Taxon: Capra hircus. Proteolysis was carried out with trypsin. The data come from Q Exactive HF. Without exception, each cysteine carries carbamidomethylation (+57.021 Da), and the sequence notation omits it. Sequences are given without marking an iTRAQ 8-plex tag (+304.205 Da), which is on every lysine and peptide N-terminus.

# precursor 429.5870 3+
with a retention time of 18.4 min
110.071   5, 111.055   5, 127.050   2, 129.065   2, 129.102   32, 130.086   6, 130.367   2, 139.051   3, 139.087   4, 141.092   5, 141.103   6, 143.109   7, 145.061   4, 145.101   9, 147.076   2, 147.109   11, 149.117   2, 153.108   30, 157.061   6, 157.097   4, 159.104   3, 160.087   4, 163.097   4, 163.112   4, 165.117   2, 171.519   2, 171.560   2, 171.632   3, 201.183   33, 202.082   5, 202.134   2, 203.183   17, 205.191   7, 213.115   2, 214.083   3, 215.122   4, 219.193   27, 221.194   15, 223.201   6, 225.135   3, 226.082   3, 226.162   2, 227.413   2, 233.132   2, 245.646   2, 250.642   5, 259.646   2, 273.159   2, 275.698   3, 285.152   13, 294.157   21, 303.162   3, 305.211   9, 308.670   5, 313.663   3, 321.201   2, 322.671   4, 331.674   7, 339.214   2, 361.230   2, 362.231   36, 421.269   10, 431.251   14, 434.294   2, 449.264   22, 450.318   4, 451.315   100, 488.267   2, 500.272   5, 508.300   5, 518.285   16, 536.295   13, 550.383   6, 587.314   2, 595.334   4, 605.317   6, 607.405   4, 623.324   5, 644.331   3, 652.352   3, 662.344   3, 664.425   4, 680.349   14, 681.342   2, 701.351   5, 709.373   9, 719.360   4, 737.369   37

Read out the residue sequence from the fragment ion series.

The 3+ precursor at m/z 429.5870 corresponds to a neutral mass of 1285.739 Da.

Take water plus a proton (19.018) as the start and read the y series from the C-terminus:
y1 451.315: +432.297 = K(+304.21)
y2 550.383: +99.068 = V
y3 607.405: +57.022 = G
y4 664.425: +57.020 = G
Delta (MH+ - last y): 622.32 = a stretch that the mass alone does not identify

b ladder from the N-terminus, baseline proton = 1.007:
b1 362.231: +361.224 = G with the terminal +304.21
b2 449.264: +87.033 = S
b3 536.295: +87.031 = S
b4 623.324: +87.029 = S
b5 680.349: +57.025 = G
b6 737.369: +57.020 = G
Taking water and the last b ion from MH+ leaves 531.37 = possibly K(+304.21) + V (order not shown)

Answer: the peptide is GSSSGGVK, with calculated mass 1285.745 Da.

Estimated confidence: 99%
What each peak is: 451.315 y1, 737.369 b6, 362.231 b1, 129.102 internal GV-CO, 449.264 b2, 518.285 b3-H2O, 431.251 b2-H2O, 680.349 b5, 536.295 b3, 421.269 a2, 305.211 intact tag, 709.373 a6, 550.383 y2, 605.317 b4-H2O, 508.300 a3, 623.324 b4, 202.082 internal SGG, 607.405 y3, 157.097 internal GV, 595.334 a4, 719.360 b6-H2O, 145.061 internal SG, 664.425 y4, 662.344 b5-H2O, 275.698 y2++, 652.352 a5, 127.050 internal SG-H2O, 226.162 y1++